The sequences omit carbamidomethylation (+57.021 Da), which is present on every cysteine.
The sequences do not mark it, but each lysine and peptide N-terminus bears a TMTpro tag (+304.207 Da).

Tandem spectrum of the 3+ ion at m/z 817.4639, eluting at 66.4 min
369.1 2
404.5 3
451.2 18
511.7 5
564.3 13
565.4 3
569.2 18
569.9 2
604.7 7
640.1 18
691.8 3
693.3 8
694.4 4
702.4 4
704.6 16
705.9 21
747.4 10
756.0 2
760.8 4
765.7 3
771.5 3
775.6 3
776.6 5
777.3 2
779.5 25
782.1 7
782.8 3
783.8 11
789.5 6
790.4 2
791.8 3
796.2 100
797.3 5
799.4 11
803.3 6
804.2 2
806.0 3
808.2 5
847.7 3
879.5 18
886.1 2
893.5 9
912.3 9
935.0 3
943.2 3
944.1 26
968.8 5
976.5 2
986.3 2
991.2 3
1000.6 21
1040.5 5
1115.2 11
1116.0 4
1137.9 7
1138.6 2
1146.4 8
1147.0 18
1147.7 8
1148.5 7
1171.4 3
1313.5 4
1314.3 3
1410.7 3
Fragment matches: y1 (451.2); y2 (564.3); y2 M+1 (565.4); b5(2+) (569.2); b7(2+) (640.1); b8(2+) or y10-18(2+) (705.9); b9(2+) (779.5); b11(2+) (879.5); y5 (893.5); b12(2+) (944.1); b13(2+) (1000.6); y6 (1040.5); y9 (1313.5); y9 M+1 (1314.3)
Best candidate: KAITDAAMM(+15.99)AEELK - confident
Modifications: oxidation on M9 | Formula: C88[13C]21H187N19[15N]6O32S2 | Mass error: -1.8 ppm | Intensity explained: 36% | Backbone bonds with an ion: 7 of 13 | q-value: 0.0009 | Order not shown by the fragments: K1-D5, A10-E11

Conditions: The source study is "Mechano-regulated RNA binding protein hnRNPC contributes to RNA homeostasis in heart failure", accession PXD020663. Sampled organism(s): Homo sapiens. Peptides were generated by digestion with trypsin. These are CID spectra acquired on Orbitrap Fusion Lumos. Low-resolution MS/MS; allow 0.5 m/z on fragment masses.